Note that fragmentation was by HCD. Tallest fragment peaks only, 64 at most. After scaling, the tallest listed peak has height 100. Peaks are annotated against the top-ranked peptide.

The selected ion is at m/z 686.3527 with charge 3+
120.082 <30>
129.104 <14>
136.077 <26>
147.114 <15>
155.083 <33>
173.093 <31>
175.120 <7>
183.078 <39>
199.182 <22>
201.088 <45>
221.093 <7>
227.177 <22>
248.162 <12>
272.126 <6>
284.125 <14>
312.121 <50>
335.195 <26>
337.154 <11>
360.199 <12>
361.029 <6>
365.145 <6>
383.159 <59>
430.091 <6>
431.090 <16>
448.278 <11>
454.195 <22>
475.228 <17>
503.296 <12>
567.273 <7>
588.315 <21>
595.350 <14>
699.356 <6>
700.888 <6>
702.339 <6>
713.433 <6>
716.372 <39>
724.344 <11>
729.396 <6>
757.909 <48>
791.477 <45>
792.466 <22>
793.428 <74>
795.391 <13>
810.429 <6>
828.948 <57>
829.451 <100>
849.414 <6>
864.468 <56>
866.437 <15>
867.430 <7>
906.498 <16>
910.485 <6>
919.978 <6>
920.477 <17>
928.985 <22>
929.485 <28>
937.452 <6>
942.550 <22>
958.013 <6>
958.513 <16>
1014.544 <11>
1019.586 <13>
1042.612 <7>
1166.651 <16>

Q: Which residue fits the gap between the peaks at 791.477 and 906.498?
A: The gap is 115.021, which matches aspartate (D), residue mass 115.027.

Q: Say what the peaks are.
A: y1 +K = 147.114, y2 +T = 248.162, y3 +S = 335.195, y4 +L = 448.278, y5 +F = 595.350, y7 +PV = 791.477, y8 +D = 906.498, y9 +L = 1019.586, y10 +F = 1166.651, y12(2+) +PH = 700.888, y13(2+) +G = 729.396, y14(2+) +G = 757.909, y15(2+) +A = 793.428, y16(2+) +A = 828.948, y17(2+) +A = 864.468, y18(2+) +E = 928.985, b2 +EA = 201.088, y1-H2O = 129.104, y18-H2O(2+) = 919.978, y18-NH3(2+) = 920.477, b2-H2O = 183.078, b3-H2O = 312.121, b4-H2O = 383.159, b5-H2O = 454.195, b12-H2O(2+) = 567.273, a2 = 173.093, int GP = 155.083, int AEA = 272.126, imm(F) = 120.082, y16(2+)+i = 829.451, y18(2+)+i = 929.485

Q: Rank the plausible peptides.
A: EAEAAAGGPHFLDPVFLSTK (near certain, 99%)

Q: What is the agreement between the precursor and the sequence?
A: Compared with the calculated m/z (686.3495), the error amounts to +4.7 ppm.

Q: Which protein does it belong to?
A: Arrestin domain-containing protein 1 (ARRDC1, Q8N5I2), residues 318 to 337.

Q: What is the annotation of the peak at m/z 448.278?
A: The ion observed at m/z 448.278 is y4. It represents the last 4 residues (LSTK), charge 1+.

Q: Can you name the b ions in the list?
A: b2.